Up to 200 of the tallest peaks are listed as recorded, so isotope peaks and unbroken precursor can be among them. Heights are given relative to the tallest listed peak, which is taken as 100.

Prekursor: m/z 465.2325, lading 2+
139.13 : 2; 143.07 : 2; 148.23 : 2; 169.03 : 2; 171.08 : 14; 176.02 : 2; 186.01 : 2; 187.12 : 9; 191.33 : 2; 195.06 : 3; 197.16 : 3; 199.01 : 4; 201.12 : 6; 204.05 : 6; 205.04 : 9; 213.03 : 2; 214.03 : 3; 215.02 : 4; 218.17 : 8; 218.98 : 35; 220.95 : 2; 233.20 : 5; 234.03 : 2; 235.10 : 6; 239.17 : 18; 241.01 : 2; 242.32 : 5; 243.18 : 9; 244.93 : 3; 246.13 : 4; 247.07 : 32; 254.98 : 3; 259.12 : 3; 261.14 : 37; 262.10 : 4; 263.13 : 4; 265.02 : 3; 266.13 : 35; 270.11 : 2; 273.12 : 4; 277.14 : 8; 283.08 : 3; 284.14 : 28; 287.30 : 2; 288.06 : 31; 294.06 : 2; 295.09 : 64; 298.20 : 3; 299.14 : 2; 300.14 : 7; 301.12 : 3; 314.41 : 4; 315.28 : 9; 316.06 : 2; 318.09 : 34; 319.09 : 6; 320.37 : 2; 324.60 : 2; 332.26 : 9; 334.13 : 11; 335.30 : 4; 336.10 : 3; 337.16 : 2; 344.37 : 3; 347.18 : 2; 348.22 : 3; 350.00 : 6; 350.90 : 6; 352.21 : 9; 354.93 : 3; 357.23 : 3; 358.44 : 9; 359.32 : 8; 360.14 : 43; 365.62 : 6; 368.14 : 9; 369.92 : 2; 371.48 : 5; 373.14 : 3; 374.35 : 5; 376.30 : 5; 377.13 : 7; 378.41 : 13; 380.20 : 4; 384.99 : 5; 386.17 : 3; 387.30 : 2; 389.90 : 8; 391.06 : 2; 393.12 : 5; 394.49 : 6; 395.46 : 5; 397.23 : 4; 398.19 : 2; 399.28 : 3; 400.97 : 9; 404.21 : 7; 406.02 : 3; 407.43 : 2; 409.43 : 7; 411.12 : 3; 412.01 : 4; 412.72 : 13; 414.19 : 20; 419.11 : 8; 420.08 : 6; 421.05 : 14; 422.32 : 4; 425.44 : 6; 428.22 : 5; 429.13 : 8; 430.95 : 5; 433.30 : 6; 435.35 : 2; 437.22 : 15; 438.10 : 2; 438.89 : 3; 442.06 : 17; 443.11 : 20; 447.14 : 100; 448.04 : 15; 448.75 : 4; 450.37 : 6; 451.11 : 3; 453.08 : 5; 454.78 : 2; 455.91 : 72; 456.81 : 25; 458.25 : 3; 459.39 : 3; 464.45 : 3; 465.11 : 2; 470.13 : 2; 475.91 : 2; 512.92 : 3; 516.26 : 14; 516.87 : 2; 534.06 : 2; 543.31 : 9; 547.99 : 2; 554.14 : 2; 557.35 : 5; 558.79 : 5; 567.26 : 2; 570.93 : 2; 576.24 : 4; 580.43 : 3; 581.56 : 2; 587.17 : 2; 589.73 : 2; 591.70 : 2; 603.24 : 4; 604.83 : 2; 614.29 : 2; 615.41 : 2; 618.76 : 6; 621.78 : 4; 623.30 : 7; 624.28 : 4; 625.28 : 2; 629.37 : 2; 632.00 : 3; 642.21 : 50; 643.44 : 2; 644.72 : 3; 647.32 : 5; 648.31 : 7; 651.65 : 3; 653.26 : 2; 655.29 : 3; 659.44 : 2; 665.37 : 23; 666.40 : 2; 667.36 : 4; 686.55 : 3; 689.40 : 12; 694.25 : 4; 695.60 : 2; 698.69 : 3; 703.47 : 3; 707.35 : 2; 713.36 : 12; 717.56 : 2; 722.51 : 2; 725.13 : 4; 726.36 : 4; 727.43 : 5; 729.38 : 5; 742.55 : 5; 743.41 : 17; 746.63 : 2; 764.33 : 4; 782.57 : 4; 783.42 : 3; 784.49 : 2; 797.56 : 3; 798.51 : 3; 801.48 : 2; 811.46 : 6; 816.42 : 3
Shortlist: {"GENIEVTPA": "probable"}
Theoretical neutral mass: 928.4502 Da | Bond coverage: 4 of 8 | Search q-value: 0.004 | Measured neutral mass: 928.450 Da | Residues the ladder does not order: G1-E2, N3-I4, T7-A9
Fragment annotation:
187.12	y2 or b2
273.12	a3
283.08	b3-H2O
284.14	b3-NH3
288.06	y3
414.19	b4
455.91	p-H2O^2
516.26	y5
543.31	b5
642.21	b6
743.41	y7

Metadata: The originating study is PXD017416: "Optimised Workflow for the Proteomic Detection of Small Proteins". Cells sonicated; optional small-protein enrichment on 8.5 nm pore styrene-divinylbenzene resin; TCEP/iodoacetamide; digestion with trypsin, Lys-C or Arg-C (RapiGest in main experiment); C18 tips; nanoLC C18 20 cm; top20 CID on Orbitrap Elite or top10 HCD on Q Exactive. Sample conditions: organism: Bacillus subtilis; strain: 168 trp+; material: cells; extract: Arg-C digest; method: LTQ Orbitrap Elite, CID. enzyme=trypsin. Fragmentation used: CID. Expect fragment mass errors of up to 0.5 m/z.